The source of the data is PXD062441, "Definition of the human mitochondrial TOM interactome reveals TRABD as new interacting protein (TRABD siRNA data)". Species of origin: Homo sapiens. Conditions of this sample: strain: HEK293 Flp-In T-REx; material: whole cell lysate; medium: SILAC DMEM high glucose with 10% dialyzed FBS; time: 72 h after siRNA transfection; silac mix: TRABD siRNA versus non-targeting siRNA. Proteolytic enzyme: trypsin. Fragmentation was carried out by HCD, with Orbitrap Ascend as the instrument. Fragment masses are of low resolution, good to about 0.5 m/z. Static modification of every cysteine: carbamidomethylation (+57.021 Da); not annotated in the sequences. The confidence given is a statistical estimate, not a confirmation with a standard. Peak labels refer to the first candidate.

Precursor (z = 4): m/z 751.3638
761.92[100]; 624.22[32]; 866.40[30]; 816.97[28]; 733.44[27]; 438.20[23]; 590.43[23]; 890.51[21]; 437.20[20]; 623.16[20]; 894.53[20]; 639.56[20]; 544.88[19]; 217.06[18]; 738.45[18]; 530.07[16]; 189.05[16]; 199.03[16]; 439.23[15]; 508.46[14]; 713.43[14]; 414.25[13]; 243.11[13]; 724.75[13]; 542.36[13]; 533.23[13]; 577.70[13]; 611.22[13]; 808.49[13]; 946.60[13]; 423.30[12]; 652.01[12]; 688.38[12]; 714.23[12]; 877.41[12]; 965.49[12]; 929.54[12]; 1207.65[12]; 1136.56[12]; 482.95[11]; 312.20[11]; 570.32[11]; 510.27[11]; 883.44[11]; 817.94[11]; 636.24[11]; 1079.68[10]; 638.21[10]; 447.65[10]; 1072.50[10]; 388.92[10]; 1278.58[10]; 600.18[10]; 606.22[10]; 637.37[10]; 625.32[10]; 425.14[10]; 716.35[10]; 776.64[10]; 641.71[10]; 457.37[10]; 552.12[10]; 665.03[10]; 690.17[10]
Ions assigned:
ion	m/z
b2	217.06
y7 2+	388.92
y4	533.23
y5	590.43
y13 2+	713.43
y14 2+	761.92
y7	776.64
a8	866.40
b8-NH3	877.41
y16 2+	890.51
b8	894.53
y9-H2O	946.60
y10	1079.68
y11	1207.65
y12	1278.58
ID: SEPVK(+8)EESSELEQPFAQDTSSVGPDR(+10)K(+8)
ID confidence: almost certain
Mods: a heavy SILAC label on K5, a heavy SILAC label on R26 and a heavy SILAC label on K27
Monoisotopic mass: 3001.4363 Da
Error: -3.4 ppm
Explained intensity: 32%
Bond coverage: 11 of 26
Measured neutral mass: 3001.426 Da
Order taken from the database: S1-E2, P3-S8, S9-L11, E12-Q13, D18-S20, S21-V22, P24-K27